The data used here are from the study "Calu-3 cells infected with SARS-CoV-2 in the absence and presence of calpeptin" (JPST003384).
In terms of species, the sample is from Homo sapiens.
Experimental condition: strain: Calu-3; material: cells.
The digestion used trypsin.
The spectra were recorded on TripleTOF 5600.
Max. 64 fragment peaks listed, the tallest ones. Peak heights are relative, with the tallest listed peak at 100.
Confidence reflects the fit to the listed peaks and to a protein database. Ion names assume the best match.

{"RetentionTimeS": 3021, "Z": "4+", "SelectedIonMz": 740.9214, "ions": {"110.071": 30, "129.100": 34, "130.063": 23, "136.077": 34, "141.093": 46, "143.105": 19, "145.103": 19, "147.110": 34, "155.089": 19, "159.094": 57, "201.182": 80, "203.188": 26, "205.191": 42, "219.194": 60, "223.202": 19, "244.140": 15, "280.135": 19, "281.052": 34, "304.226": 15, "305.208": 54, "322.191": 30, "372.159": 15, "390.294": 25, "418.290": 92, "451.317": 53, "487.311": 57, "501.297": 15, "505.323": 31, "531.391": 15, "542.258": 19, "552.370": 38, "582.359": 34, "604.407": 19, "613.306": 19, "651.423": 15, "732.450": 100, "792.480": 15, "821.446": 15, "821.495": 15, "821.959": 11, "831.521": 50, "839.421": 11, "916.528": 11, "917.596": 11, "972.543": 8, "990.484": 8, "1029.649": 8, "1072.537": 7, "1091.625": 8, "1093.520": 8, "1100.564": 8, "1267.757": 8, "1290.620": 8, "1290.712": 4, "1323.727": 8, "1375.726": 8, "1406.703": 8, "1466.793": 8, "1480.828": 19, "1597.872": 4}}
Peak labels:
- y1 +K[+304.2054], 451.317
- y2 +T, 552.370
- y3 +V, 651.423
- y6 +IHQ, 1029.649
- b1 +[+304.2054]-I, 418.290
- b2 +S, 505.323
- b3 +V, 604.407
- b5 +AG, 732.450
- b6 +V, 831.521
- b2-H2O, 487.311
- parent 2+, 1480.828
- H immonium, 110.071
- Y immonium, 136.077
Proposed peptides:
  [+304.2054]-ISVAGVTSSNVGYLAHAIHQVTK[+304.2054], 0.90
Modifications: an iTRAQ 8-plex tag on the N-terminus and an iTRAQ 8-plex tag on K23 | Molecular formula: C118[13C]14H218N36[15N]2O38 | Precursor error: -4.7 ppm | Explained intensity: 36% | Bond coverage: 9 of 22 | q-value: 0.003 | Protein match: Aspartate aminotransferase, mitochondrial (GOT2, P00505) | Order taken from the database: A4-G5, T7-A17, I18-Q20